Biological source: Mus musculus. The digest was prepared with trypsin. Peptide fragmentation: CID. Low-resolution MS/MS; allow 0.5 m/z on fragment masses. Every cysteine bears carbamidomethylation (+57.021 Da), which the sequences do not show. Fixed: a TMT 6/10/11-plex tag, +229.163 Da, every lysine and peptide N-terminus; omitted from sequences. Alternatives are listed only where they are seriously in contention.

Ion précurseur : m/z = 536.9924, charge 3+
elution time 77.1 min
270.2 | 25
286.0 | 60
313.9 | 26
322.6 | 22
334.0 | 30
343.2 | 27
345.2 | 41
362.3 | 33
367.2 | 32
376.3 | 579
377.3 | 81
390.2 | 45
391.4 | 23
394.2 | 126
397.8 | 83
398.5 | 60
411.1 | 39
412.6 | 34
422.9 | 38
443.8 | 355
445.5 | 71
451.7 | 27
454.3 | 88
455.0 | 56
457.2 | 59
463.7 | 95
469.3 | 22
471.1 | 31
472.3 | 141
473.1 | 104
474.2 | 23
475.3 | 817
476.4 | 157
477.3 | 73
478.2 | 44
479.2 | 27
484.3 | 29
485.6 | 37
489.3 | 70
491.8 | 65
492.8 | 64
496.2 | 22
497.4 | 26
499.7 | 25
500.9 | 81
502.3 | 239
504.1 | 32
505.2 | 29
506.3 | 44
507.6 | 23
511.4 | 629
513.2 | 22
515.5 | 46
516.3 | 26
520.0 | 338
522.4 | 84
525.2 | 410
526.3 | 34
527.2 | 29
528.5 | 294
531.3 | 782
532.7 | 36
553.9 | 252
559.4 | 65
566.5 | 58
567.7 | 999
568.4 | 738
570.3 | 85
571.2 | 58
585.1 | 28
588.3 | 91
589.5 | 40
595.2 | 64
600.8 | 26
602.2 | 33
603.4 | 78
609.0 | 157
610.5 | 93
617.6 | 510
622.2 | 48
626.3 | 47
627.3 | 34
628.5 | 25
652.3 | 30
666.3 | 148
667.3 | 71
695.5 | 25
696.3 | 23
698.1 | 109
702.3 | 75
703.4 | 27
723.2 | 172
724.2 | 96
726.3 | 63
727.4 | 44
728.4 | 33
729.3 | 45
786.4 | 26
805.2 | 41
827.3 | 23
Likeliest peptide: HWLGPSNLVK [very strong, 99%]
Backbone bonds with an ion: 7 of 9 | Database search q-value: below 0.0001 | Taxon: Mus musculus | Stretches of unproven order: W2-L3, P5-S6
Assigned peaks: [(367.2, "b1"), (376.3, "y1"), (377.3, "y1 iso1"), (443.8, "y6²⁺"), (454.3, "b6²⁺"), (472.3, "y7²⁺"), (475.3, "y2"), (476.4, "y2 iso1"), (502.3, "b7-H2O²⁺"), (511.4, "b7²⁺"), (525.2, "a2"), (531.3, "precursor-H2O³⁺"), (567.7, "b8²⁺"), (570.3, "y3-H2O"), (588.3, "y3"), (589.5, "y3 iso1"), (617.6, "b9²⁺"), (666.3, "b3"), (667.3, "b3 iso1"), (723.2, "b4"), (724.2, "b4 iso1")]